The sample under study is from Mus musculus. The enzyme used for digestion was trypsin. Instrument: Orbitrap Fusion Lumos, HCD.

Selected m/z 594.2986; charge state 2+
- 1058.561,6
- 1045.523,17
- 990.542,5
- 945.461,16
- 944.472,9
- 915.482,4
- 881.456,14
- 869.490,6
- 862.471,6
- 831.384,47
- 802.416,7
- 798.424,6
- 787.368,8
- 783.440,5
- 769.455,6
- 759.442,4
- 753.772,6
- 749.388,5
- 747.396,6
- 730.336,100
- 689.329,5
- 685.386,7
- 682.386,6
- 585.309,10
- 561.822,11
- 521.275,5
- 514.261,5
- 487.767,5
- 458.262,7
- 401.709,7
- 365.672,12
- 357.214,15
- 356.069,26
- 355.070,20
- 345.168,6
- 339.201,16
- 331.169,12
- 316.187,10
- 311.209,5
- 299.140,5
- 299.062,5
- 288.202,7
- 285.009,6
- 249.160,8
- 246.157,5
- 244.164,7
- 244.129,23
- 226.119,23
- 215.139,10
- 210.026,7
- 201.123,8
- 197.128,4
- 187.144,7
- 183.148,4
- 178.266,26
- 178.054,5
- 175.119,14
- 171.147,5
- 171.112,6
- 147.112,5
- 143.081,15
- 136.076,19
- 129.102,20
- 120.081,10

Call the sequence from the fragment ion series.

The uncharged mass of the precursor at m/z 594.2986 (2+) is 1186.583 Da.

y ladder, starting at 19.018 for water plus a proton, read from the C-terminus:
y1 175.119: +156.101 = R
y2 246.157: +71.038 = A
y ion 730.336: +484.179 = a gap, not read here
y ion 831.384: +101.048 = T
y ion 944.472: +113.088 = L/I
y ion 1045.523: +101.051 = T
From the last y ion to the whole peptide (MH+): 142.07 = perhaps A + A

b-ion series, N-terminus onward, starting at 1.007 (a proton):
b ion 143.081: +142.074 = perhaps A + A
b ion 244.129: +101.048 = T
b ion 357.214: +113.085 = L/I
b ion 458.262: +101.048 = T

Putting the steps together: <142.074>TLT<484.179>AR. This is not a full sequence. Each L may be isoleucine.

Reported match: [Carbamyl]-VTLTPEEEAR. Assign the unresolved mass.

The gap of 142.074 is [Carbamyl]-V, calculated 142.074.
The gap of 484.179 is PEEE, calculated 484.181.
The peptide's calculated mass is 1186.583 Da.

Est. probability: 0.85
Peak annotations:
b1: 143.08
y1: 175.12
int TL-CO: 187.14
int TL-H2O: 197.13
int TL: 215.14
b2-H2O: 226.12
b2: 244.13
y2: 246.16
int TLT: 316.19
b3-H2O: 339.20
b3: 357.21
y6^2+: 365.67
b4: 458.26
y9-H2O^2+: 514.26
y6: 730.34
y7: 831.38
y8: 944.47
y9: 1045.52